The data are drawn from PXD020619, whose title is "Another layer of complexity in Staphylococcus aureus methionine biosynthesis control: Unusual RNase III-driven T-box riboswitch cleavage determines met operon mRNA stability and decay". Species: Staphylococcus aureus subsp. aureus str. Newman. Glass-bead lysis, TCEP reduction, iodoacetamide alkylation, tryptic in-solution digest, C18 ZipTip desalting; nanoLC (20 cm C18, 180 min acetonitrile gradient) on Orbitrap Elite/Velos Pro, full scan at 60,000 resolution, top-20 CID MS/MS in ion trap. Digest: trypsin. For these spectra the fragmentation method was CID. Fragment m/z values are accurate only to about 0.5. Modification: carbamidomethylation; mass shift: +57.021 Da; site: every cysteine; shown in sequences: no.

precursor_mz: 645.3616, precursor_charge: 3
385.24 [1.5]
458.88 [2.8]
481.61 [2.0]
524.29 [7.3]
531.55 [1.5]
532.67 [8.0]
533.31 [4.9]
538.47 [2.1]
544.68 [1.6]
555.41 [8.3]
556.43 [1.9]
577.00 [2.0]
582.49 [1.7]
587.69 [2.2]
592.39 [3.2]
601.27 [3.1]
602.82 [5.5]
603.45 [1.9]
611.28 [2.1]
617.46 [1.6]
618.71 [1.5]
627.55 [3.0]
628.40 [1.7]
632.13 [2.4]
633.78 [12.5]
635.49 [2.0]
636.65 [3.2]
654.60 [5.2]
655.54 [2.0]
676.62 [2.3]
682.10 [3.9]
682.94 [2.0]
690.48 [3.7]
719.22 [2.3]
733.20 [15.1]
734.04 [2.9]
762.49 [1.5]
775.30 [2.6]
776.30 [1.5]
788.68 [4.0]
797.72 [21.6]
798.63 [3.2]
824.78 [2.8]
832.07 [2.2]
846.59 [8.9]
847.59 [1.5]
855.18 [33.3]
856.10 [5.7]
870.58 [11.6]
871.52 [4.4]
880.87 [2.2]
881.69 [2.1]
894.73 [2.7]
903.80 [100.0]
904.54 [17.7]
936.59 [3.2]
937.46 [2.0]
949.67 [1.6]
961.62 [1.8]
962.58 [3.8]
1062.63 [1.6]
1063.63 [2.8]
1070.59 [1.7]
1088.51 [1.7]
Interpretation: KPDEIRPLDSEVGILPR
Est. probability: 0.99
Modifications: none
Calculated mass: 1933.0633 Da
Protein: Polyribonucleotide nucleotidyltransferase (pnp, A6QGH3)
Residues: 324-340
Species: Staphylococcus aureus
Peak labels: 903.80 [y16(2+)], 855.18 [y15(2+)], 797.72 [y14(2+)], 733.20 [y13(2+)], 870.58 [y8], 555.41 [y5], 654.60 [y6], 871.52 [y8+i], 690.48 [b12(2+)], 676.62 [y12(2+)], 832.07 [b15(2+)], 655.54 [y6+i], 556.43 [y5+i]